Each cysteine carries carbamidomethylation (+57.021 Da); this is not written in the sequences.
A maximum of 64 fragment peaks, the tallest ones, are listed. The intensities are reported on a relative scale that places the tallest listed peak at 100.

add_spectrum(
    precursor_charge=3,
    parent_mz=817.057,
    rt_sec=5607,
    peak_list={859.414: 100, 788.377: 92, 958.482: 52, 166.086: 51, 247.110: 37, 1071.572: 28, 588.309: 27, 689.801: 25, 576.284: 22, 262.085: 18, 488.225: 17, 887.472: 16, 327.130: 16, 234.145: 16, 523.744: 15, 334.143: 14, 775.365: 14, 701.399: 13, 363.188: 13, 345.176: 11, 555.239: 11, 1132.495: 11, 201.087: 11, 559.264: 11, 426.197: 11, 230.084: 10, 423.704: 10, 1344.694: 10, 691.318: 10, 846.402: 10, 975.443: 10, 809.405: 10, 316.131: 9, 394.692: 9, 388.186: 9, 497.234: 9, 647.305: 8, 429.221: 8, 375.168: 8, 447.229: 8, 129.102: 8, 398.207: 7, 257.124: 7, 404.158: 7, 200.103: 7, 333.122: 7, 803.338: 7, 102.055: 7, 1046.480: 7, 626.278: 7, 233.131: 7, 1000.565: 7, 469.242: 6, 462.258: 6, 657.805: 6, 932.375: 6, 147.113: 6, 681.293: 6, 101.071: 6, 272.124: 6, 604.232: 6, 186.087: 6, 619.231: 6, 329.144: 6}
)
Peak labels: Q immonium 101.071 | E immonium 102.055 | y1-H2O 129.102 | y1 147.113 | internal AN 186.087 | internal AQ 200.103 | internal EA 201.087 | y2 234.145 | b2 247.110 | internal AAN 257.124 | internal NM(ox) 262.085 | internal AEA 272.124 | b3-H2O 316.131 | internal PDN 327.130 | internal EAQ 329.144 | internal ANM(ox) 333.122 | b3 334.143 | y3-H2O 345.176 | y3 363.188 | internal NM(ox)L 375.168 | y7²⁺ 394.692 | internal AANM(ox) 404.158 | internal PDNV 426.197 | b4 447.229 | y4 462.258 | internal PDNVE 555.239 | b6 647.305 | y6 691.318 | b7 775.365 | y7 788.377 | b8 846.402 | y8 859.414 | y9 958.482 | b9 975.443 | b10 1046.480 | y10 1071.572
Matches: {"VM(ox)SLEAQAEAANM(ox)LVAPDNVESK": "99%"}
Formula: C101H169N27O39S2
Theoretical neutral mass: 2448.1512 Da
Intensity explained: 64%
Bond coverage: 17 of 22
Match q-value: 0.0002
From protein: Membrane-associated 30 kDa chloroplastic (D9Q98_001461, A0A9D4U1Y9)
Neutral mass: 2448.149 Da

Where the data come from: Species sampled: Chlorella vulgaris. Peptides were generated by digestion with trypsin. These are HCD spectra acquired on Q Exactive.